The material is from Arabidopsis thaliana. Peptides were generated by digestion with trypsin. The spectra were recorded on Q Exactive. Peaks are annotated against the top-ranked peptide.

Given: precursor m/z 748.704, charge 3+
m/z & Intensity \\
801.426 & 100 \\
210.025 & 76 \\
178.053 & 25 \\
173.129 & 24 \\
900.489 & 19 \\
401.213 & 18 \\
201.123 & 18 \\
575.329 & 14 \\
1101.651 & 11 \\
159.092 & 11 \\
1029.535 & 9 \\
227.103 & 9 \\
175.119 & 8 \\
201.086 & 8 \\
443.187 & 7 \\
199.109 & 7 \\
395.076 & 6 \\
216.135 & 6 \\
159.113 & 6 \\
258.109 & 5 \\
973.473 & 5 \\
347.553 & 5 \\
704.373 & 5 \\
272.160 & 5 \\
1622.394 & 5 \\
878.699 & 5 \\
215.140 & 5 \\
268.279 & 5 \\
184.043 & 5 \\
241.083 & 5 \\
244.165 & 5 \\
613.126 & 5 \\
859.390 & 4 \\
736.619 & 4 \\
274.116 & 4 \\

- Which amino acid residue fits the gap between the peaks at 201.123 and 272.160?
  That is a gap of 71.037, so it matches alanine (A) (residue mass 71.037).

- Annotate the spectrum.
  175.12 = y1 +R | 575.33 = y4 +WLT | 704.37 = y5 +E | 801.43 = y6 +P | 401.21 = y6(2+) | 900.49 = y7 +V | 1029.54 = y8 +E | 201.12 = b2 +SL | 272.16 = b3 +A | 973.47 = b9 | 173.13 = a2 | 244.17 = a3 | 199.11 = int PE-CO | 201.09 = int AE | 215.14 = int LT | 227.10 = int PE | 258.11 = int QE | 443.19 = int QEAN | 159.09 = imm W

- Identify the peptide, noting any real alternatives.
  1. SLAELMQEANQEVPEWLTR 99%

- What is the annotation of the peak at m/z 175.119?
  That's y1 at m/z 175.119, in other words the last residue (R), charge 1+.

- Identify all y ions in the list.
  y1, y4, y5, y6, y7 and y8.